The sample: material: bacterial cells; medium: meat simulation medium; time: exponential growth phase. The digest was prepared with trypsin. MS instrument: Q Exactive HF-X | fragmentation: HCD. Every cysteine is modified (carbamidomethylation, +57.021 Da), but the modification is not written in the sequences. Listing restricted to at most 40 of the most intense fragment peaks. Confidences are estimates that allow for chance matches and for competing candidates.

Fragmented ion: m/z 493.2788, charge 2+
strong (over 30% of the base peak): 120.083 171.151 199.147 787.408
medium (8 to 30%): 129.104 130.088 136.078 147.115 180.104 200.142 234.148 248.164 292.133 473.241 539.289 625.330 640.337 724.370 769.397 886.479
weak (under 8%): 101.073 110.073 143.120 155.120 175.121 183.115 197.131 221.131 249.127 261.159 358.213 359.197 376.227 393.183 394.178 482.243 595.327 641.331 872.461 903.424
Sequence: VVFTYQTK
Chance of being right: 99%
Formula: C47H72N10O13; Theoretical neutral mass: 984.5280 Da; Error: +15.2 ppm; Cleavages seen: 7 of 7; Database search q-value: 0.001
Fragment ions: 101.073: immonium Q, 120.083: immonium F, 129.104: y1-18, 130.088: y1-17, 136.078: immonium Y, 147.115: y1, 171.151: a2, 199.147: b2, 221.131: int FT-28, 248.164: y2, 249.127: int FT, 292.133: int YQ, 358.213: y3-18, 359.197: y3-17, 376.227: y3, 393.183: int TYQ, 539.289: y4, 640.337: y5, 769.397: y6-18, 787.408: y6, 886.479: y7